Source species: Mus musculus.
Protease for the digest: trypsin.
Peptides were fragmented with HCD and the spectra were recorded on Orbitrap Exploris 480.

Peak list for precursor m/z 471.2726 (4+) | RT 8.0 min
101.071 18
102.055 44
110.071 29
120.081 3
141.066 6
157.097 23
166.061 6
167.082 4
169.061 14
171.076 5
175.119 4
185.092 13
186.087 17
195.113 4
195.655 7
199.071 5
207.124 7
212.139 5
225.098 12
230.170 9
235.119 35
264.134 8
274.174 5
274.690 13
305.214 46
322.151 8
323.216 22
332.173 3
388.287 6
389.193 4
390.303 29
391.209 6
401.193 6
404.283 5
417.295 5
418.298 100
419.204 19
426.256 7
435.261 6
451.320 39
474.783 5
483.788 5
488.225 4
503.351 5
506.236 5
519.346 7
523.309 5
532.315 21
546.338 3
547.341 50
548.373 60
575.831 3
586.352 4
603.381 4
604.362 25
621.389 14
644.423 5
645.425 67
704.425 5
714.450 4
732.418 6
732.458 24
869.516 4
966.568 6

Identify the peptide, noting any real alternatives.
[+304.2071]-LEGQSPPHSPPK[+304.2071]
Estimated probability: 0.99

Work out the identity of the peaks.
101.071 = Q immonium; 102.055 = E immonium; 110.071 = H immonium; 157.097 = internal-SP-CO; 167.082 = internal-SP-H2O; 185.092 = internal-SP; 186.087 = internal-GQ; 195.113 = internal-PP; 207.124 = internal-PH-CO; 225.098 = internal-HS; 235.119 = internal-PH; 274.690 = y2(2+); 305.214 = intact tag; 322.151 = internal-PHS; 323.216 = y3(2+); 332.173 = internal-PPH; 390.303 = a1; 418.298 = b1; 419.204 = internal-SPPH; 426.256 = y5-H2O(2+); 435.261 = y5(2+); 451.320 = y1; 474.783 = y6-H2O(2+); 483.788 = y6(2+); 519.346 = a2; 523.309 = y7-H2O(2+); 532.315 = y7(2+); 547.341 = b2; 548.373 = y2; 575.831 = y8(2+); 586.352 = b3-H2O; 604.362 = b3; 645.425 = y3; 704.425 = a4; 714.450 = y4-H2O; 732.418 = b4; 732.458 = y4; 869.516 = y5; 966.568 = y6

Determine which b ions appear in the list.
b1, b2, b3 and b4.

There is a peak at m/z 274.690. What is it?
Ion y2(2+) is the peak at m/z 274.690: the last 2 residues (PK), charge 2+.

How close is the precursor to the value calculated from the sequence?
The calculated m/z comes out at 471.2724, for an error of +0.4 ppm.